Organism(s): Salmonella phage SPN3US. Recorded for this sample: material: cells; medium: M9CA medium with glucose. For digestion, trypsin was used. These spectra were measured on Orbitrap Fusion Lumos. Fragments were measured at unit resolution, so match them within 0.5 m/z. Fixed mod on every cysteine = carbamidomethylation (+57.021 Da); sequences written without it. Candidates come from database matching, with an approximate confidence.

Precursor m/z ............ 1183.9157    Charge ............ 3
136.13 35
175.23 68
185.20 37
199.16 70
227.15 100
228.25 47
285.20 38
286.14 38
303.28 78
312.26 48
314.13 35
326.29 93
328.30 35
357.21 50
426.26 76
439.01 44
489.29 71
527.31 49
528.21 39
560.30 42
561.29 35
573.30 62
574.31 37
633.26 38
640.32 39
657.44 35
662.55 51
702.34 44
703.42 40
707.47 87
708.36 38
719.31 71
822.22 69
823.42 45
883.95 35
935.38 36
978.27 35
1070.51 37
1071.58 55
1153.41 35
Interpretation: LIVLGGPAM[Oxidation]NIGLGGGAASSMASGQSDADLDFASVQR (50%); else LIVLGGPAMNIGLGGGAASSM[Oxidation]ASGQSDADLDFASVQR (40%)
These differ only in where the modification sits.
Marked peaks under the best match:
136.13 35 <n/a>
175.23 68 <y1>
185.20 37 <n/a>
199.16 70 <a2>
227.15 100 <b2>
228.25 47 <n/a>
285.20 38 <y2-H2O>
286.14 38 <n/a>
303.28 78 <y2>
312.26 48 <n/a>
314.13 35 <n/a>
326.29 93 <b3>
328.30 35 <n/a>
357.21 50 <n/a>
426.26 76 <n/a>
439.01 44 <n/a>
489.29 71 <y4>
527.31 49 <n/a>
528.21 39 <n/a>
560.30 42 <y5>
561.29 35 <n/a>
573.30 62 <n/a>
574.31 37 <n/a>
633.26 38 <n/a>
640.32 39 <n/a>
657.44 35 <n/a>
662.55 51 <n/a>
702.34 44 <n/a>
703.42 40 <n/a>
707.47 87 <y6>
708.36 38 <y6 13C>
719.31 71 <n/a>
822.22 69 <y7>
823.42 45 <y7 13C>
883.95 35 <n/a>
935.38 36 <y8>
978.27 35 <b22++>
1070.51 37 <n/a>
1071.58 55 <n/a>
1153.41 35 <n/a>